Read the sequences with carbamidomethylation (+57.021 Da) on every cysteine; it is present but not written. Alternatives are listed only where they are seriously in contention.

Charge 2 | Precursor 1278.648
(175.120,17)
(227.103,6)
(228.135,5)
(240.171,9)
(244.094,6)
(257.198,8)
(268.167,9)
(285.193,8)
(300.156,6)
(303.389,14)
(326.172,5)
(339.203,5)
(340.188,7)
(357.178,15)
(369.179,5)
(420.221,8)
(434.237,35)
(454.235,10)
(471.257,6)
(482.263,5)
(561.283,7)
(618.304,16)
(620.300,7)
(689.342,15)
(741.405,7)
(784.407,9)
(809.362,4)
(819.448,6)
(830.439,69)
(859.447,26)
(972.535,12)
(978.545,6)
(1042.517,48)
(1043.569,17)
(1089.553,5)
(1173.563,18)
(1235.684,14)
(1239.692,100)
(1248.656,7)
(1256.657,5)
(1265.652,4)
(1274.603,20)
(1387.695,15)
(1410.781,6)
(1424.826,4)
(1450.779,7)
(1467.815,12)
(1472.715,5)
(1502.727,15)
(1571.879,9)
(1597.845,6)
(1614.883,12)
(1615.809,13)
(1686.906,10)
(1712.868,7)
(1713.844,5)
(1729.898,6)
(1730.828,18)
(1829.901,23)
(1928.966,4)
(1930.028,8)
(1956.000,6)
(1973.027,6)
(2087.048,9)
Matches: {"INEIGTVVDLDLTMPDPIAESSAR": "99%"}
PTMs: none; Formula: C109H182N28O40S; Theoretical neutral mass: 2555.2789 Da; Matched intensity: 39%; Backbone bonds with an ion: 16 of 23; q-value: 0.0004; Precursor neutral mass: 2555.281 Da; Residues the ladder does not order: I1-N2, G5-T6, P15-D16, P17-I18, A19-E20, S21-A23
Assigned peaks:
(175.120,17) <y1>
(227.103,6) <unknown>
(228.135,5) <b2>
(240.171,9) <unknown>
(244.094,6) <unknown>
(257.198,8) <unknown>
(268.167,9) <unknown>
(285.193,8) <unknown>
(300.156,6) <int. EIG>
(303.389,14) <unknown>
(326.172,5) <int. DPI>
(339.203,5) <unknown>
(340.188,7) <unknown>
(357.178,15) <b3>
(369.179,5) <unknown>
(420.221,8) <y4>
(434.237,35) <unknown>
(454.235,10) <unknown>
(471.257,6) <unknown>
(482.263,5) <unknown>
(561.283,7) <unknown>
(618.304,16) <unknown>
(620.300,7) <y6>
(689.342,15) <unknown>
(741.405,7) <unknown>
(784.407,9) <unknown>
(809.362,4) <unknown>
(819.448,6) <unknown>
(830.439,69) <y8>
(859.447,26) <unknown>
(972.535,12) <unknown>
(978.545,6) <unknown>
(1042.517,48) <y10>
(1043.569,17) <unknown>
(1089.553,5) <unknown>
(1173.563,18) <y11>
(1235.684,14) <unknown>
(1239.692,100) <unknown>
(1248.656,7) <unknown>
(1256.657,5) <unknown>
(1265.652,4) <b12-NH3>
(1274.603,20) <y12>
(1387.695,15) <y13>
(1410.781,6) <unknown>
(1424.826,4) <unknown>
(1450.779,7) <unknown>
(1467.815,12) <unknown>
(1472.715,5) <unknown>
(1502.727,15) <y14>
(1571.879,9) <unknown>
(1597.845,6) <unknown>
(1614.883,12) <unknown>
(1615.809,13) <y15>
(1686.906,10) <unknown>
(1712.868,7) <unknown>
(1713.844,5) <unknown>
(1729.898,6) <unknown>
(1730.828,18) <y16>
(1829.901,23) <y17>
(1928.966,4) <y18>
(1930.028,8) <unknown>
(1956.000,6) <unknown>
(1973.027,6) <unknown>
(2087.048,9) <y20>

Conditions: In terms of species, the sample is from Methanococcus maripaludis. Sample conditions: strain: JJ (DSM 2067); genome: CP026606; material: cells; medium: McSe medium. Proteins were proteolysed with trypsin. Acquisition details: instrument Q Exactive, fragmentation HCD.